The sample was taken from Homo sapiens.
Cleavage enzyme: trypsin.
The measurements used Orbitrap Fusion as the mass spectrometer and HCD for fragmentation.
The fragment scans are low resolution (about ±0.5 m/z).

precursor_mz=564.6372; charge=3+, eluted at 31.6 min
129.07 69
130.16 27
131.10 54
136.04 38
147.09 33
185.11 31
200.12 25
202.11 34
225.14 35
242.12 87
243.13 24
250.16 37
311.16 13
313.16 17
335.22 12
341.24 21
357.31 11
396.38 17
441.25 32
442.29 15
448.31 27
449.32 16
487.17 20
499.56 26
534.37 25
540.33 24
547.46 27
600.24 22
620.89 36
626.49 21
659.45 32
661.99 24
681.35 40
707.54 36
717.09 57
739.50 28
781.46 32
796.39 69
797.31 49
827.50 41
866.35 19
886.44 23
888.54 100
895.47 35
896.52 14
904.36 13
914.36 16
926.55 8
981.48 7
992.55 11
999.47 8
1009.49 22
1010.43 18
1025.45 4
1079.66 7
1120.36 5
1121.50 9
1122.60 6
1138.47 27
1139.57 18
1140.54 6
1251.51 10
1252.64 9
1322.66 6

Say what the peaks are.
147.09  y_1 +K
534.37  y_5
681.35  y_6 +F
341.24  y_6++
796.39  y_7 +D
895.47  y_8 +V
448.31  y_8++
1009.49  y_9 +N
1138.47  y_10 +E
1251.51  y_11 +I
626.49  y_11++
1322.66  y_12 +A
661.99  y_12++
242.12  b_2 +IQ
441.25  b_4 +QA
129.07  y_1-H2O
1121.50  y_10-NH3
225.14  b_2-NH3
1122.60  y_10-NH3 M+1
1139.57  y_10 M+1
1252.64  y_11 M+1

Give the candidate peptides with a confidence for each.
1) IQQAIENVDFSTAKK	99%

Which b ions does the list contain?
b2 and b4.

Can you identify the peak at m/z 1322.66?
What appears at m/z 1322.66 is y_12, namely the last 12 residues (AIENVDFSTAKK), charge 1+.